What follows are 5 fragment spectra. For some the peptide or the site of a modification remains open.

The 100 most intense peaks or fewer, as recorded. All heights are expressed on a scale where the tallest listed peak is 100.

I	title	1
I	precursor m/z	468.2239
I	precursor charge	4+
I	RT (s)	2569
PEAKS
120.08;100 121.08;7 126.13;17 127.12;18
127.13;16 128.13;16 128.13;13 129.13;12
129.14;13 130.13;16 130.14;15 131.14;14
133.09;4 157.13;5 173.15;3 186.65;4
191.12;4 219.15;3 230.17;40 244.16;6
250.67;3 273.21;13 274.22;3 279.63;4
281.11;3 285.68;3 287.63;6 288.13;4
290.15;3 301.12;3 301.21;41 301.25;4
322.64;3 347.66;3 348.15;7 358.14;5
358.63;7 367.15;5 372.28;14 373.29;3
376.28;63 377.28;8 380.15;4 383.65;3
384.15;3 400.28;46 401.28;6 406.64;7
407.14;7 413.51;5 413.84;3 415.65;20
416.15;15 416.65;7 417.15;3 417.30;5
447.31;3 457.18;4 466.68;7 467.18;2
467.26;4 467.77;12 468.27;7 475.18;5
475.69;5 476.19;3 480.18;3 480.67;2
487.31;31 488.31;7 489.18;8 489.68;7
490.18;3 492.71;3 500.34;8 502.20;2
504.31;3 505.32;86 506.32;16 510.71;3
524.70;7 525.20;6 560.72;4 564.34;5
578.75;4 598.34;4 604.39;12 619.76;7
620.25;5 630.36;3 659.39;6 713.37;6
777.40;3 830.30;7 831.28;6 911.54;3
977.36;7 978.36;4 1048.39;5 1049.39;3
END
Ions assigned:
imm F: 120.08
y2+: 505.32
y1+: 376.28
b2+: 400.28
b1+: 301.21
cleaved tag: 230.17
y2-H2O+: 487.31
reporter: 127.12
reporter: 126.13
reporter: 130.13
reporter: 127.13
y2+ 13C: 506.32
reporter: 128.13
reporter: 130.14
a2+: 372.28
reporter: 131.14
a1+: 273.21
reporter: 129.14
reporter: 128.13
reporter: 129.13
y3+: 604.39
y1+ 13C: 377.28
imm F 13C: 121.08
y2-H2O+ 13C: 488.31
b2+ 13C: 401.28
y2-H2O++: 244.16
b4-CH4SO+: 598.34
a1+ 13C: 274.22
a2+ 13C: 373.29
int(FAA): 290.15
Likeliest peptide: (tmt)-AVM(ox)DDFAAFVEK(tmt) with an iron(III) ion in place of three protons (+52.911 Da) (unlocalised), 0.90
Measured neutral mass: 1868.866 Da

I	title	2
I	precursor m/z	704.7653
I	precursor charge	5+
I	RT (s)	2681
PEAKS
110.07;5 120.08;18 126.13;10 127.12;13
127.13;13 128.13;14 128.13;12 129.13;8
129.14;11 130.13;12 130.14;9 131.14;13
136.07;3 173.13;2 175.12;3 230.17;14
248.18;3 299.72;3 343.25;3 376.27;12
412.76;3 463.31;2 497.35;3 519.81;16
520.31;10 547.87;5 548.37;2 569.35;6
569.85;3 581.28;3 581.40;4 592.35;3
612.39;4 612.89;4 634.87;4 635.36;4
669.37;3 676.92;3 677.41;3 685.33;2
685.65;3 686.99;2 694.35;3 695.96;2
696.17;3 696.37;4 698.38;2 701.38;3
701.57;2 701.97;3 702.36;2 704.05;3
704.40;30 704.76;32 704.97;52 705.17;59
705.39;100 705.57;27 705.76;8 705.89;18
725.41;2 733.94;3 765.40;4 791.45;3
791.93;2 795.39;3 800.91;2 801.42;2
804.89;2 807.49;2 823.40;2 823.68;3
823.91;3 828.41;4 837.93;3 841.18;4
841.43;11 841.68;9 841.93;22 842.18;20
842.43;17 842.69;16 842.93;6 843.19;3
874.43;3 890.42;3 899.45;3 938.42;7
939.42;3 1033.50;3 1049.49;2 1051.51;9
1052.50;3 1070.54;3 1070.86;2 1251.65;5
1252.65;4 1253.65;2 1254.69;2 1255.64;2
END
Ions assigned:
precursor^5 13C2: 705.17
precursor^5 13C: 704.97
precursor^5: 704.76
imm F: 120.08
b7++: 519.81
reporter: 128.13
cleaved tag: 230.17
reporter: 127.13
reporter: 127.12
reporter: 131.14
reporter: 130.13
y1+: 376.27
reporter: 128.13
reporter: 129.14
reporter: 126.13
b7++ 13C: 520.31
reporter: 130.14
reporter: 129.13
b8++: 569.35
imm H: 110.07
y5++: 547.87
b3-NH3+: 581.40
y6++: 612.39
y6++ 13C: 612.89
b9++: 634.87
b11++: 765.40
b8++ 13C: 569.85
y8++: 733.94
y4++: 497.35
b3++: 299.72
b5++: 412.76
b1+: 343.25
y7++ 13C: 677.41
y7++: 676.92
y18+++: 899.45
b5-NH3+: 807.49
b12-H2O++: 791.93
b15+++: 685.33
b12++: 800.91
y8-NH3++: 725.41
b12++ 13C: 801.42
y5++ 13C: 548.37
Likeliest peptide: (tmt)-LVRPEVDVMC(cam)TAFH(ox)DNEETFLK(tmt)K(tmt) + a potassium ion in place of a proton (+37.956 Da) (site open), 0.85
Measured neutral mass: 3518.790 Da

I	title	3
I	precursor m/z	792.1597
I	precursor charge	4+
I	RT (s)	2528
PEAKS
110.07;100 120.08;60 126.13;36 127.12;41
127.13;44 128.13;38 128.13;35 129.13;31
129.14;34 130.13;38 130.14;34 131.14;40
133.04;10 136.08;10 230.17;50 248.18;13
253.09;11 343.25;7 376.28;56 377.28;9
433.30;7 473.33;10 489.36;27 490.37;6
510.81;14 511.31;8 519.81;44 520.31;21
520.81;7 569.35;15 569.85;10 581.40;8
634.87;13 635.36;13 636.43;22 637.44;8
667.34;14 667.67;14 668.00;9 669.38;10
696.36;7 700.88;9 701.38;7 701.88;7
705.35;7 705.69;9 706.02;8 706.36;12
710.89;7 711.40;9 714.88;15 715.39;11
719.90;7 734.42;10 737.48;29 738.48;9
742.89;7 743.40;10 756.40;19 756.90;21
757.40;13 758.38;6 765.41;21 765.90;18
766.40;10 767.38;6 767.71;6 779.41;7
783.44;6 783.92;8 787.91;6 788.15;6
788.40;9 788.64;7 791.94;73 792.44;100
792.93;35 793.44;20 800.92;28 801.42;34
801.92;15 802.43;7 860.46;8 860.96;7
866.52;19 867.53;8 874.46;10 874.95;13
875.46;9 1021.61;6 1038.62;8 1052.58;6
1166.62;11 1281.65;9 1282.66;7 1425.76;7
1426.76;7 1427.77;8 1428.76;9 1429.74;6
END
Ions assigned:
imm H: 110.07
imm F: 120.08
y1+: 376.28
cleaved tag: 230.17
reporter: 127.13
b7++: 519.81
reporter: 127.12
reporter: 131.14
reporter: 130.13
reporter: 128.13
reporter: 126.13
reporter: 128.13
reporter: 129.14
reporter: 130.14
b12++ 13C: 801.42
reporter: 129.13
y4+: 737.48
b12++: 800.92
y2+: 489.36
y3+: 636.43
b7++ 13C: 520.31
b11++: 765.41
b11-NH3++: 756.90
y5+: 866.52
b11-H2O++: 756.40
b11++ 13C: 765.90
b8++: 569.35
b12++ 13C2: 801.92
b10++: 714.88
b15+++ 13C: 667.67
b15+++: 667.34
b7-H2O++: 510.81
b9++: 634.87
b11-NH3++ 13C: 757.40
b9++ 13C: 635.36
b10-NH3++: 706.36
int(HD): 253.09
b10++ 13C: 715.39
y7+: 1166.62
b11++ 13C2: 766.40
b13++: 874.46
imm C(cam): 133.04
b8++ 13C: 569.85
y4+ 13C: 738.48
b15+++ 13C2: 668.00
y8+: 1281.65
b16+++ 13C: 705.69
y1+ 13C: 377.28
b10+: 1428.76
y3+ 13C: 637.44
b7-H2O++ 13C: 511.31
y5+ 13C: 867.53
b3-NH3+: 581.40
b7+: 1038.62
b16+++ 13C2: 706.02
b1+: 343.25
b16+++: 705.35
b7++ 13C2: 520.81
y8+ 13C: 1282.66
y6+: 1052.58
b7-NH3+: 1021.61
y2+ 13C: 490.37
precursor-NH3++++: 787.91
b17+++: 767.38
Likeliest peptide: (tmt)-LVRPEVDVMC(cam)TAFHDNE(cam)ETFLK(tmt), 0.70
Measured neutral mass: 3164.610 Da

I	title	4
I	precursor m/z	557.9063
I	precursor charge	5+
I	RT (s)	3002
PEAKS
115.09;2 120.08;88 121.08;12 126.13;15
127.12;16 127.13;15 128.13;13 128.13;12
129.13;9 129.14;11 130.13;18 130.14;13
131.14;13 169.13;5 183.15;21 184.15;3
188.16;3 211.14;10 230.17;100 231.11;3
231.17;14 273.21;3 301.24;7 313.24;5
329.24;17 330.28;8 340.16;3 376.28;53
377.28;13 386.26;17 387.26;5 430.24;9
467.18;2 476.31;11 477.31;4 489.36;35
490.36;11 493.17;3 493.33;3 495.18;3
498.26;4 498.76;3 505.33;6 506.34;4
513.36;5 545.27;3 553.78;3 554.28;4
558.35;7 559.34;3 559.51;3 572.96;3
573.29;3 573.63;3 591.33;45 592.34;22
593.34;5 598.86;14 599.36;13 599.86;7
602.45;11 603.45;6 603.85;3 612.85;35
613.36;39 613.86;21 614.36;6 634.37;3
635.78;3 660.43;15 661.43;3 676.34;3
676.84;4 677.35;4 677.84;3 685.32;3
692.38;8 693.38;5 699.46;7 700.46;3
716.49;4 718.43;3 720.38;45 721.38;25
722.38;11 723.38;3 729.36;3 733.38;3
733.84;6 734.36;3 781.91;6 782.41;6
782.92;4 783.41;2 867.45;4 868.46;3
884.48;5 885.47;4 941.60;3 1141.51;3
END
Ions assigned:
cleaved tag: 230.17
imm F: 120.08
y1+: 376.28
b4+: 720.38
b3+: 591.33
b6++ 13C: 613.36
y2+: 489.36
b6++: 612.85
b4+ 13C: 721.38
b3+ 13C: 592.34
b6++ 13C2: 613.86
int(PL-CO): 183.15
reporter: 130.13
b1+: 329.24
reporter: 127.12
reporter: 127.13
reporter: 126.13
cleaved tag 13C: 231.17
reporter: 128.13
reporter: 131.14
y1+ 13C: 377.28
reporter: 130.14
imm F 13C: 121.08
reporter: 128.13
y3+: 602.45
b2+: 476.31
y2+ 13C: 490.36
reporter: 129.14
b4+ 13C2: 722.38
int(PL): 211.14
reporter: 129.13
a4+: 692.38
a1+: 301.24
y4-NH3+: 699.46
int(FK(tmt)): 505.33
y3+ 13C: 603.45
b6++ 13C3: 614.36
a4+ 13C: 693.38
b3+ 13C2: 593.34
y4+: 716.49
y9++ 13C2: 677.35
b2+ 13C: 477.31
y9++ 13C: 676.84
int(FK(tmt)) 13C: 506.34
b5+: 867.45
y4-NH3+ 13C: 700.46
y6+: 941.60
b6-H2O++: 603.85
b4+ 13C3: 723.38
y9++: 676.34
int(PL-CO) 13C: 184.15
int(PQN): 340.16
int(EFK(tmt)): 634.37
Likeliest peptide: (tmt)-VFDEFK(tmt)PLVEEPQNLIK(tmt) + an iron(III) ion in place of three protons (+52.911 Da) (site open), 0.90
Measured neutral mass: 2784.495 Da

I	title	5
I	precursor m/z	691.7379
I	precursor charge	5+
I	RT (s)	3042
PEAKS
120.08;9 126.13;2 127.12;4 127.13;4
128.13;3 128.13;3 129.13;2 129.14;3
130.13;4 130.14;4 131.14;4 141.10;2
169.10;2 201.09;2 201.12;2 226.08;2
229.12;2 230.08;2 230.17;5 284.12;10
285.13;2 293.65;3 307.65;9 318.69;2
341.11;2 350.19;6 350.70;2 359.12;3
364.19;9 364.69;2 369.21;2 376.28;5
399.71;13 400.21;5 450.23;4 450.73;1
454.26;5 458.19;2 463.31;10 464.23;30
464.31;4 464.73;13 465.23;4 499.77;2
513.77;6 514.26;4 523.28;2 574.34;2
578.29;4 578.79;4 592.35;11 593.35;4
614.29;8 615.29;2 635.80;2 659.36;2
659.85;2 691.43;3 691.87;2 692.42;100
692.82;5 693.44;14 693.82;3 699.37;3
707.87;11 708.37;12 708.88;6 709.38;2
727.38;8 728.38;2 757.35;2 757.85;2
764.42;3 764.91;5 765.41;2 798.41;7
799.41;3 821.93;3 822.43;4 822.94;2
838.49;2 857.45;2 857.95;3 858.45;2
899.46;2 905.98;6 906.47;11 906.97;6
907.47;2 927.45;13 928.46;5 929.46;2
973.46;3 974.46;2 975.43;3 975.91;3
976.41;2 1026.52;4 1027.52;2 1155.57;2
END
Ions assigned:
b6++: 464.23
b5++: 399.71
b6++ 13C: 464.73
b6+: 927.45
y11++ 13C: 708.37
y11++: 707.87
y3+: 592.35
y15++ 13C: 906.47
int(PAD): 284.12
y2+: 463.31
b3++: 307.65
imm F: 120.08
b4++: 364.19
b4+: 727.38
b3+: 614.29
b5+: 798.41
b7++: 513.77
y15++ 13C2: 906.97
y11++ 13C2: 708.88
y15++: 905.98
y1+: 376.28
b5++ 13C: 400.21
b6+ 13C: 928.46
b2+: 454.26
cleaved tag: 230.17
y12++ 13C: 764.91
y13++ 13C: 822.43
reporter: 130.13
b7++ 13C: 514.26
b7+: 1026.52
y3+ 13C: 593.35
reporter: 130.14
reporter: 127.12
y2+ 13C: 464.31
reporter: 131.14
b6++ 13C2: 465.23
b8++: 578.29
b8++ 13C: 578.79
reporter: 127.13
reporter: 128.13
reporter: 128.13
y12++: 764.42
reporter: 129.14
y13++: 821.93
int(END): 359.12
y15++ 13C3: 907.47
b11++ 13C: 757.85
int(PA-CO): 141.10
int(EV): 229.12
b4+ 13C: 728.38
reporter: 129.13
reporter: 126.13
y5+: 838.49
int(END-H2O): 341.11
b7+ 13C: 1027.52
int(PA): 169.10
int(SL): 201.12
y14++: 857.45
b8+: 1155.57
b3+ 13C: 615.29
y11++ 13C3: 709.38
b4++ 13C: 364.69
int(PSLA): 369.21
int(ND): 230.08
y12++ 13C2: 765.41
a6+: 899.46
y3-H2O+: 574.34
b6+ 13C2: 929.46
y13++ 13C2: 822.94
b11++: 757.35
int(VEND): 458.19
int(PAD) 13C: 285.13
int(AE): 201.09
Likeliest peptide: (tmt)-SHC(cam)IAEVENDEMPADLPSLAADFVESK(tmt) + a sodium ion in place of a proton (+21.982 Da) (site open), 0.90
Measured neutral mass: 3453.653 Da

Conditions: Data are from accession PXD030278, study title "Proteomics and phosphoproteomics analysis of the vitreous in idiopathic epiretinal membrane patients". The material is from Homo sapiens. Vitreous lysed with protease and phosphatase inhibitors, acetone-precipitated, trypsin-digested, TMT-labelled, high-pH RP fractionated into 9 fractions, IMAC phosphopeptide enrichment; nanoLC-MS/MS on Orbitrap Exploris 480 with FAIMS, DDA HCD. Experimental condition: material: vitreous humor. The protease used was trypsin. Instrument and fragmentation method: Orbitrap Exploris 480, HCD.